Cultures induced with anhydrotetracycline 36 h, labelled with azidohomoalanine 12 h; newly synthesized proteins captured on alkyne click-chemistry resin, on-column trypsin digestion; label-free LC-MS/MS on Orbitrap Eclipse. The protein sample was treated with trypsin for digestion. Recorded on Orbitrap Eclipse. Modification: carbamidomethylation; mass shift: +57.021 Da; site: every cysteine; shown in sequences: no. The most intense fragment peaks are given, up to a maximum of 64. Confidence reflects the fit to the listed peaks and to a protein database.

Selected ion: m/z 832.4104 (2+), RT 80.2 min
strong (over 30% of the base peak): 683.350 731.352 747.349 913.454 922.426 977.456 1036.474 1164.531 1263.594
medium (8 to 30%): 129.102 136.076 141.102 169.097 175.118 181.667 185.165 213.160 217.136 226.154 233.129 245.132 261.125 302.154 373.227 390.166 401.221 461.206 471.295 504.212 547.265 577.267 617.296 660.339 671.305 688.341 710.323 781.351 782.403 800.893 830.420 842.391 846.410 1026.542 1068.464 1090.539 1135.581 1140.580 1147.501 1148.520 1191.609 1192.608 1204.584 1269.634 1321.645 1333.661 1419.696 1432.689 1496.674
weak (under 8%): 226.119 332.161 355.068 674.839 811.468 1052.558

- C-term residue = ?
  Residue: arginine (R).

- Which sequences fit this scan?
  MLGVVQNPTFTDADR, 0.99

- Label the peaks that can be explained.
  {"175.118": "y1", "577.267": "y5", "922.426": "y8", "1036.474": "y9", "1164.531": "y10", "1263.594": "y11", "1419.696": "y13", "245.132": "b2", "302.154": "b3", "401.221": "b4", "1147.501": "y10-NH3", "217.136": "a2", "373.227": "a4"}
Probable co-eluting peptide: APYENLM[Oxidation]VPSPSMGR/2 at m/z 832.89, with b2 169.097, b3 332.161, b4 461.206, y5 547.265, y7 731.352, y8 830.420, y9 977.456, y10 1090.539, y11 1204.584